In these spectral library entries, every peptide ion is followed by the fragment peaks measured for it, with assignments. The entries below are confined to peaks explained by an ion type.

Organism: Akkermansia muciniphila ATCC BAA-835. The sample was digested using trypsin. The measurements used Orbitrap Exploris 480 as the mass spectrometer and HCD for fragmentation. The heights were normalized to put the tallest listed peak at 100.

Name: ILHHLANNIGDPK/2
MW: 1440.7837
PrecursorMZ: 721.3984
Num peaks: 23
110.071 42 immonium H
129.102 20 y1-18
147.113 10 y1
226.153 11 y2-18
244.165 100 y2
275.125 8 int. HH
346.220 5 b3-18
364.234 32 b3
416.210 7 y4
473.296 9 a4
501.292 11 b4
539.783 10 y10^2
599.310 9 y11-18^2
608.313 24 y11^2
614.375 13 b5
685.416 6 b6
828.424 18 y8
913.493 8 b8
941.506 20 y9
1026.575 8 b9
1078.564 25 y10
1181.618 6 b11-17
1198.633 54 b11
Reliability: 0.99

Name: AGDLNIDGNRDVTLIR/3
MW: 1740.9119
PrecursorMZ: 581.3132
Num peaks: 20
101.071 7 a2
129.065 12 b2
175.119 13 y1
200.139 9 int. LN-28
201.123 9 int. VT
228.134 6 int. LN
244.093 33 b3
454.192 5 b5-17
502.334 4 y4
522.301 53 y9^2
571.297 5 y10-17^2
601.402 5 y5
636.357 43 y11^2
684.868 11 y12-17^2
693.378 100 y12^2
716.431 3 y6
749.919 34 y13^2
807.433 29 y14^2
827.438 4 y15-17^2
835.944 32 y15^2
Reliability: 0.99